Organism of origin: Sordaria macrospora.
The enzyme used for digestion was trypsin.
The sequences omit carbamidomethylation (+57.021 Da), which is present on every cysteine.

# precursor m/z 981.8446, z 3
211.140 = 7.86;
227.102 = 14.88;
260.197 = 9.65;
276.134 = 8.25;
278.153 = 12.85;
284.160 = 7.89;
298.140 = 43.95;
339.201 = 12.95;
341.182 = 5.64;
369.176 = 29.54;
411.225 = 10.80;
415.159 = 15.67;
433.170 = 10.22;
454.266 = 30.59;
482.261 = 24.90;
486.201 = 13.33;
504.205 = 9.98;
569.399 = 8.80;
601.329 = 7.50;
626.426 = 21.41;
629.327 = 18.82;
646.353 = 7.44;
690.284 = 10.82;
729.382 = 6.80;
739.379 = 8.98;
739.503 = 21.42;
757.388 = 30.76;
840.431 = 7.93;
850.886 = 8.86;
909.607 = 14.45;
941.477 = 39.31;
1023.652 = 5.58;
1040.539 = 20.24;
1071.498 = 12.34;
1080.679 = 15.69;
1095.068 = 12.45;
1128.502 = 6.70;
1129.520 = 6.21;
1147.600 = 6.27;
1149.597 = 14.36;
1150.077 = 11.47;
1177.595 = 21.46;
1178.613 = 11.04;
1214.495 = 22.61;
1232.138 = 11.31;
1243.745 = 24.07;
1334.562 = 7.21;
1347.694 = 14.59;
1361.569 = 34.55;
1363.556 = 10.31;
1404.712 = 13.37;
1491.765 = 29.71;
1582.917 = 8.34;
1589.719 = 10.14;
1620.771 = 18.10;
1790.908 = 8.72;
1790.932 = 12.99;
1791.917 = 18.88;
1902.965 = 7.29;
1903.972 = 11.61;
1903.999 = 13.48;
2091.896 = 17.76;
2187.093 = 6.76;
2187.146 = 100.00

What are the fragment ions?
{"y2+": 278.153, "y6+": 739.379, "y7+": 840.431, "y10+": 1177.595, "y12+": 1347.694, "y14+": 1491.765, "y17+": 1790.908, "y21+": 2187.146, "b3+": 298.140, "b4+": 369.176, "b5+": 482.261, "b6+": 629.327, "b7+": 757.388, "b9+": 941.477, "b10+": 1040.539, "b19+": 1903.999, "y22-NH3++": 1149.597, "a4+": 341.182, "a5+": 454.266, "a6+": 601.329, "internal-PE": 227.102, "internal-FQ": 276.134, "internal-PSV": 284.160, "internal-PEAL": 411.225}

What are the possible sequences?
APEALFQPSVLGLESGGIHVTTFNSIMK (firm, 99%)

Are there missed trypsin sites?
The peptide contains none.